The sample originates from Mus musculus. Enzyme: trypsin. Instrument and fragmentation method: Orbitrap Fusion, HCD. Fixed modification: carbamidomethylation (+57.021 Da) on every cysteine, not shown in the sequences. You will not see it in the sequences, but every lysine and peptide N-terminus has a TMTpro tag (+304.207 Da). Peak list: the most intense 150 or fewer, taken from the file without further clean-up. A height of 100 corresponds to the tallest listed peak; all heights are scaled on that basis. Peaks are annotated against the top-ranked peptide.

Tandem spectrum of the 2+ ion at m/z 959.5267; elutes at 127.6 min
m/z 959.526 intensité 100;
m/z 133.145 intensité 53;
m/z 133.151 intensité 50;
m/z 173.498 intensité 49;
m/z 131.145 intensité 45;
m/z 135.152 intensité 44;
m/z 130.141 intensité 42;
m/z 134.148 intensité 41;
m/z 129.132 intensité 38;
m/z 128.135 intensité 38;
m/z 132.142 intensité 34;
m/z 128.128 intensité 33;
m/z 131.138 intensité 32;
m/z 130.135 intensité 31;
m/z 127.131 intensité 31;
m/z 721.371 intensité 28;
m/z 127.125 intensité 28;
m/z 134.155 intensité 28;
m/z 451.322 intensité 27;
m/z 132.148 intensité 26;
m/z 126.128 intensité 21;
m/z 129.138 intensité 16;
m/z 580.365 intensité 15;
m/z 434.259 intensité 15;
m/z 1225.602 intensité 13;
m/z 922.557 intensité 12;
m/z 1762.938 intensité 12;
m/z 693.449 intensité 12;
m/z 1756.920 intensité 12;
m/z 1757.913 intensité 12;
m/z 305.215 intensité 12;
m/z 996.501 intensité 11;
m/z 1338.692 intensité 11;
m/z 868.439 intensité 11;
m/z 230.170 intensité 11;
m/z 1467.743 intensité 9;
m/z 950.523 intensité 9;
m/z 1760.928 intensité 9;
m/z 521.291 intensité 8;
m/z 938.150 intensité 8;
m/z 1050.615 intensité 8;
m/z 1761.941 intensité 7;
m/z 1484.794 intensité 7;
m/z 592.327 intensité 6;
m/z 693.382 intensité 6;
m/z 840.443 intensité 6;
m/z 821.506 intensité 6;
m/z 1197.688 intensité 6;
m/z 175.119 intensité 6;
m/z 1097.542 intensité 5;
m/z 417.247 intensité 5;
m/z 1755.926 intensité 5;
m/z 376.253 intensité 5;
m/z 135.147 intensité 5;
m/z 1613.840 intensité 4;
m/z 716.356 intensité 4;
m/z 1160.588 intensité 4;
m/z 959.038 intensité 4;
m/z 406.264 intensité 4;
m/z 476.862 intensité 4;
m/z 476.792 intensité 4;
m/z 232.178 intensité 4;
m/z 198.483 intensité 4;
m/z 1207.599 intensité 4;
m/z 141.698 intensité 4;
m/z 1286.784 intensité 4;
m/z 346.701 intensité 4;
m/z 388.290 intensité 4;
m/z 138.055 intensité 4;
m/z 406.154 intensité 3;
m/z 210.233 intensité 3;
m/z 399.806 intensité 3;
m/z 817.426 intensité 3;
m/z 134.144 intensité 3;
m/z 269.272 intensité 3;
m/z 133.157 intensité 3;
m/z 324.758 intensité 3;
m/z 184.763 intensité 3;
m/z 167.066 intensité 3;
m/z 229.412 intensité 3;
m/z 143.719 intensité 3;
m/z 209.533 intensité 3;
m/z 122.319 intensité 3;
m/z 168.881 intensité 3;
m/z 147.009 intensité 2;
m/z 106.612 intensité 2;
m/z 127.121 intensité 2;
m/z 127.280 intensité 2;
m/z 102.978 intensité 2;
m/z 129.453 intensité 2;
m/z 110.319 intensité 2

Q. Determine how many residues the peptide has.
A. Number of residues: 11.

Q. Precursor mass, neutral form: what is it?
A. 1917.039 Da, i.e. (m/z − 1.00728) × 2.

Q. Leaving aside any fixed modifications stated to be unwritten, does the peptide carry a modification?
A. No, none.

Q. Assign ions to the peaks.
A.
451.322	y1
580.365	y2
693.449	y3
821.506	y4
922.557	y5
1050.615	y6
1197.688	y7
1484.794	y10
434.259	b1
521.291	b2
592.327	b3
721.371	b4
868.439	b5
996.501	b6
1097.542	b7
1225.602	b8
1338.692	b9
1467.743	b10
1207.599	b8-H2O
406.264	a1
840.443	a5
950.523	prec-H2O²⁺
959.526	prec²⁺
305.215	tag ion
126.128	reporter ion
127.121	reporter ion
127.125	reporter ion
127.131	reporter ion
128.128	reporter ion
128.135	reporter ion
129.132	reporter ion
129.138	reporter ion
130.135	reporter ion
130.141	reporter ion
131.138	reporter ion
131.145	reporter ion
132.142	reporter ion
132.148	reporter ion
133.145	reporter ion
133.151	reporter ion
133.157	reporter ion
134.144	reporter ion
134.148	reporter ion
134.155	reporter ion
135.147	reporter ion
135.152	reporter ion

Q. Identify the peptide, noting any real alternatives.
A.
1. ESAEFQTQLEK (0.99)